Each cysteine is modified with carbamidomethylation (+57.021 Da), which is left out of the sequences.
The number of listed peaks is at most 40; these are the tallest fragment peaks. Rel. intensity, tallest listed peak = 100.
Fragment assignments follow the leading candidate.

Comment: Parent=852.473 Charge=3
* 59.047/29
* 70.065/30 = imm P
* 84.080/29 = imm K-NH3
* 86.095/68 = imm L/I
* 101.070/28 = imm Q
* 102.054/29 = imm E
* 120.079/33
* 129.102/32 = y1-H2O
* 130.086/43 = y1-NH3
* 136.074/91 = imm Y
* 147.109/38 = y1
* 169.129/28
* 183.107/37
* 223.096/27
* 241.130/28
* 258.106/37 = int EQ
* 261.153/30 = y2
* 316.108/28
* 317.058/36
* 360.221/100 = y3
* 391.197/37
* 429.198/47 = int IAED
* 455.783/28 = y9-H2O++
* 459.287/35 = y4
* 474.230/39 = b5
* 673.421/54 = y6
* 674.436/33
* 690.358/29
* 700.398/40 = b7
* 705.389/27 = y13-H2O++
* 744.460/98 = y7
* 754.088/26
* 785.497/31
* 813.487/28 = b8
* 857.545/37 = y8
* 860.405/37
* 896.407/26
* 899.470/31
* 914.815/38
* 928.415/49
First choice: GGYPVLIIAEDIEQEALATLVVNK (prob. 90%)
Molecular formula: C116H191N27O37
Share of listed intensity explained: 63%
Cleavages seen: 10 of 23
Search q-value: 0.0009
Protein match: RuBisCO large subunit-binding protein subunit beta (L484_002945, W9QWD3)
Location: 300-323
Order not fixed by the main ion series: G1-V5, A9-A16, T19-L20

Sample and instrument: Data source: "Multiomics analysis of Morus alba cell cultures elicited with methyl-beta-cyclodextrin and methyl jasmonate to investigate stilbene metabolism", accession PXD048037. Material from Morus alba was analysed. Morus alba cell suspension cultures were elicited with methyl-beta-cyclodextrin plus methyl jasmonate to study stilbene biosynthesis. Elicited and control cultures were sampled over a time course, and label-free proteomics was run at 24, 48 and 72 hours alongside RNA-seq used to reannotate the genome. Sample conditions: material: suspension culture cells; extract: total protein, phenol extraction, tryptic digest. Cleavage enzyme: trypsin. Spectra from 6550 iFunnel Q-TOF LC/MS, fragmentation method CID.